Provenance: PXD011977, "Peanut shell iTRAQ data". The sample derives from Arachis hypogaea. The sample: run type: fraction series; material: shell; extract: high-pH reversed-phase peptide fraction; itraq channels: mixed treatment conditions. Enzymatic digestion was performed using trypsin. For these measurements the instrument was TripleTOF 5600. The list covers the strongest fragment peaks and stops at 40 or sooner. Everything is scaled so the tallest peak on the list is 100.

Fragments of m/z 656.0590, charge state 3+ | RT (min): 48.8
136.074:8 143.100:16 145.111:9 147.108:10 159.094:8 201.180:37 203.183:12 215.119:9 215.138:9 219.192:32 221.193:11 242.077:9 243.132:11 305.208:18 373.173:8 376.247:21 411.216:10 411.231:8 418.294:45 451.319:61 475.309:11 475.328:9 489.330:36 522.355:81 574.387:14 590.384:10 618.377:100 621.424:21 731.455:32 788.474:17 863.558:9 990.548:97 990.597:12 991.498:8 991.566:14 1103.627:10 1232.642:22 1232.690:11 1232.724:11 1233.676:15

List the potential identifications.
(itraq8)-LAEIGSDIELVAK(itraq8)
Confidence: 0.99

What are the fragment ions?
{"internal EI-28": 215.14, "internal EI": 243.13, "internal IGSD": 373.17, "b1": 418.29, "y1": 451.32, "b2": 489.33, "y2": 522.36, "a3": 590.38, "b3": 618.38, "y3": 621.42, "b4": 731.46, "b5": 788.47, "y5": 863.56, "b7": 990.55, "b8": 1103.63, "b9": 1232.69}

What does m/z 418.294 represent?
m/z 418.294: b1, the first residue (L), charge 1+.

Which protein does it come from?
Phospholipase A-2-activating protein (Ahy_B03g068150, A0A445A8S8), residues 832 to 844.

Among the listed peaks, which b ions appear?
b1, b2, b3, b4, b5, b7, b8 and b9.